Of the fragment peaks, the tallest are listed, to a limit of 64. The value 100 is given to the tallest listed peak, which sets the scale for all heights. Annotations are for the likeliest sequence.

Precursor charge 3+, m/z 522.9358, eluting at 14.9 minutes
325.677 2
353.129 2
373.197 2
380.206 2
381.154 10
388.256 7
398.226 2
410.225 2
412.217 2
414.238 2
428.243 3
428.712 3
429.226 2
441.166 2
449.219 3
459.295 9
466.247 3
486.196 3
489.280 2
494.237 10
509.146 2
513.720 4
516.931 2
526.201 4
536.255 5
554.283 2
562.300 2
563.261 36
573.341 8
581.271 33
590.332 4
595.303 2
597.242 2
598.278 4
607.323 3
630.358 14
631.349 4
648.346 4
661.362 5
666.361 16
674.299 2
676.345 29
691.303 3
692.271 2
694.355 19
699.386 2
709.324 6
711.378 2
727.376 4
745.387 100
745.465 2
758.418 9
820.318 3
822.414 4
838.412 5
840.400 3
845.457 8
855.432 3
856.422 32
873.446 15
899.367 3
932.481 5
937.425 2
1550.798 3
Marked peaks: {"y8": 745.387, "b6-H2O": 563.261, "b6": 581.271, "y9-NH3": 856.422, "b7-H2O": 676.345, "b7": 694.355, "a7": 666.361, "y9": 873.446, "y7": 630.358, "b5": 494.237, "b4": 381.154, "y5": 459.295, "y6": 573.341, "y4": 388.256, "b8": 822.414, "y9-NH3 2+": 428.712, "parent-H2O 3+": 516.931, "y8 2+": 373.197}
ID: GGHELSLQN(deam)GNAGAIK
Probability correct: 99%
Mods: deamidation on N9; Formula: C65H107N21O24; Calculated mass: 1565.7798 Da; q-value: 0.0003; Neutral mass: 1565.786 Da

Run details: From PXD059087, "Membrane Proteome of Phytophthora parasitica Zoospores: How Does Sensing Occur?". Source species: Phytophthora nicotianae. Conditions of this sample: material: zoospore flagella membrane fraction; time: zoospore stage; medium: V8 liquid medium, then 2% water agar for 7 days, zoospores released in water; extract: membrane-enriched (Mem-PER), SDS-PAGE gel band in-gel tryptic digest. Protein digestion was performed with trypsin. The mass spectrometer used for acquisition was timsTOF Pro.